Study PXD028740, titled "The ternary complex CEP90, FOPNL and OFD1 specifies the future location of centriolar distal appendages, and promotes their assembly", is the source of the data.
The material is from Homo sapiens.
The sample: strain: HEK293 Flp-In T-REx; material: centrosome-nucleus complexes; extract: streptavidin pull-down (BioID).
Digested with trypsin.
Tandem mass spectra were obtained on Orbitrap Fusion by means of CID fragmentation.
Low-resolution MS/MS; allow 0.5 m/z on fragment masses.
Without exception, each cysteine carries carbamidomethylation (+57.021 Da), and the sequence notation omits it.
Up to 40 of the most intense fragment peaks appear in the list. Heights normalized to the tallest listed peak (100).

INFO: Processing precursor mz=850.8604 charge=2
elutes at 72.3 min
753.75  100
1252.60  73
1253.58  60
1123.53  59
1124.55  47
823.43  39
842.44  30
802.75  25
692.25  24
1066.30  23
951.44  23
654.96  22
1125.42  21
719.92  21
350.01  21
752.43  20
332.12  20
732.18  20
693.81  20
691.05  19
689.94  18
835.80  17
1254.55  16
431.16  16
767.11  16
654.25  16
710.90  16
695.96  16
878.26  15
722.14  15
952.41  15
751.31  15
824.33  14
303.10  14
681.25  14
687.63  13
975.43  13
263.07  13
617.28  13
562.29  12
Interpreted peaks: 263.07 [b2]; 303.10 [y3]; 332.12 [b3-H2O]; 350.01 [b3]; 431.16 [b4-H2O]; 562.29 [y11(2+)]; 617.28 [b6-H2O]; 692.25 [y6]; 719.92 [y14(2+)]; 732.18 [b7-H2O]; 823.43 [y7]; 824.33 [y7 M+1]; 878.26 [b9]; 951.44 [y9]; 952.41 [y9 M+1]; 1066.30 [y10]; 1123.53 [y11]; 1124.55 [y11 M+1]; 1252.60 [y12]; 1253.58 [y12 M+1]
Candidate: FDSVEGDGAMMEEGVK
Certainty: 0.99
Modifications: none
Chemical formula: C70H109N17O28S2
Calculated monoisotopic mass: 1699.7069 Da
Mass error: -0.4 ppm
Cleavages seen: 9 of 15
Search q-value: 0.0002